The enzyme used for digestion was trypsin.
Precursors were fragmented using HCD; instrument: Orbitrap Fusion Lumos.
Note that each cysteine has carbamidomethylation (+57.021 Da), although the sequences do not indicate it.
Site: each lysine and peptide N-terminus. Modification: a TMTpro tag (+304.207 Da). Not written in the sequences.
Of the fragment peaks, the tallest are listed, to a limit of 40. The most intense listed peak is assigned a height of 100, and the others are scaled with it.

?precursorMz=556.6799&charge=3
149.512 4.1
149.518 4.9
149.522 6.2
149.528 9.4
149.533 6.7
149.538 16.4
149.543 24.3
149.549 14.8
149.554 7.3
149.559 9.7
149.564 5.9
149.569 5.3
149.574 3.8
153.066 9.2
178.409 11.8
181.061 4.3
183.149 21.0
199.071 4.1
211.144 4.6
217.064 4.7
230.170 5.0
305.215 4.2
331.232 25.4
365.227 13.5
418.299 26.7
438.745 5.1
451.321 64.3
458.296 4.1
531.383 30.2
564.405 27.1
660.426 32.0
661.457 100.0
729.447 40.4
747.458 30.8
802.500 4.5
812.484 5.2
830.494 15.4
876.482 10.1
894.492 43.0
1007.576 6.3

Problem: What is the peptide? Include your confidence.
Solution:
  LLESM(+15.99)IPIK: secure

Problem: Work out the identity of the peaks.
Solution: 183.149 internal-IP-CO, 211.144 internal-IP, 305.215 tag ion, 331.232 y3^2, 418.299 b1, 451.321 y1, 531.383 b2, 564.405 y2, 660.426 b3, 661.457 y3, 729.447 b4-H2O, 747.458 b4, 830.494 b5-CH4SO, 876.482 b5-H2O, 894.492 b5, 1007.576 b6

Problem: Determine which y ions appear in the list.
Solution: y1, y2 and y3.

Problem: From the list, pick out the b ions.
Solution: b1, b2, b3, b4, b5 and b6.

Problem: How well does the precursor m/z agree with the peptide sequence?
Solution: Error -0.6 ppm vs. calculated m/z 556.6802.

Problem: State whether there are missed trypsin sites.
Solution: None.